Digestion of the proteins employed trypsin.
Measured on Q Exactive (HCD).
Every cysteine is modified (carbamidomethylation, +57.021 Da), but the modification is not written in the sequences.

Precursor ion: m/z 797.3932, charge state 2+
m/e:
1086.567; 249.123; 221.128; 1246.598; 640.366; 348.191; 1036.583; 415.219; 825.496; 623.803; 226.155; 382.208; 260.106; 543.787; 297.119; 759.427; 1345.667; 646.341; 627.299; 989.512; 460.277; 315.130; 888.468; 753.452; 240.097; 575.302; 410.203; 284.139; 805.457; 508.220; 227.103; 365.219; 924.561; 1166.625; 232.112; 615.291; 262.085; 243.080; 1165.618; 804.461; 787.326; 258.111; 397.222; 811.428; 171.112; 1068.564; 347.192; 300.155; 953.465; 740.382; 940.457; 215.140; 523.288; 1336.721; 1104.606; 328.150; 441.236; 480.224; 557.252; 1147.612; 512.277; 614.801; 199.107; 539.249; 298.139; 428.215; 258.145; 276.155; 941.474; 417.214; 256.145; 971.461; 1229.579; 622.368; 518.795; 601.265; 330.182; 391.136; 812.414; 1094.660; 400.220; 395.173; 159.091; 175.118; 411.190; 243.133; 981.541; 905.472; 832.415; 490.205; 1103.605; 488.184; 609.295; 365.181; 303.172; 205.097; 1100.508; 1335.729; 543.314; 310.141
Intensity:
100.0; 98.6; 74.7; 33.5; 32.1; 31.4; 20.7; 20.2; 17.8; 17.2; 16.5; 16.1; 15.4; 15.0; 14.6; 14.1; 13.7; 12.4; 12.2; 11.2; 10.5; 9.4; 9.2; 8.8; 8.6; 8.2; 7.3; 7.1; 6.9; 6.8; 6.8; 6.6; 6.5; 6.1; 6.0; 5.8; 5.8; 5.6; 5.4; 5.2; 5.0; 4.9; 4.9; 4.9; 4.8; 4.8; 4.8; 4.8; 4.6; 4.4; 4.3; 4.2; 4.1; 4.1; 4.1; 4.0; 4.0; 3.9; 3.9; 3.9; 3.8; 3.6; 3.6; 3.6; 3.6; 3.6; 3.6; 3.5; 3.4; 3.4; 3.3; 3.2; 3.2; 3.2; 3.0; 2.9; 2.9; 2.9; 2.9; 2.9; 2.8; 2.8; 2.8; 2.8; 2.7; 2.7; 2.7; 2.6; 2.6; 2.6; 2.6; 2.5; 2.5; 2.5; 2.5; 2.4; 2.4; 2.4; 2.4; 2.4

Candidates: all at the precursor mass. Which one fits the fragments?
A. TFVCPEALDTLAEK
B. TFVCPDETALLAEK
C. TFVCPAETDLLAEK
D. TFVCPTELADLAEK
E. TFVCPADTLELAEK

Answer D: TFVCPTELADLAEK. Count the b and y ions that match: 12 for A, 12 for B, 12 for C, 16 for D and 12 for E.

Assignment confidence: confident
Matched peaks:
int. PT-CO: 171.112
int. PT: 199.107
int. EL-CO: 215.140
a2: 221.128
int. VC-CO: 232.112
int. EL: 243.133
b2: 249.123
y2-H2O: 258.145
int. VC: 260.106
y2: 276.155
int. LAD: 300.155
int. PTE-H2O: 310.141
int. PTE: 328.150
b3-H2O: 330.182
y3: 347.192
b3: 348.191
int. TELA: 415.219
int. PTEL: 441.236
y4: 460.277
a4: 480.224
int. CPTE: 488.184
b4: 508.220
y10^2: 543.787
y5: 575.302
y11-H2O^2: 614.801
y11-NH3^2: 615.291
y11^2: 623.803
int. PTELAD: 627.299
y6: 646.341
y7: 759.427
y8: 888.468
y9: 989.512
y10-H2O: 1068.564
y10: 1086.567
b11-H2O: 1229.579
y11: 1246.598
y12: 1345.667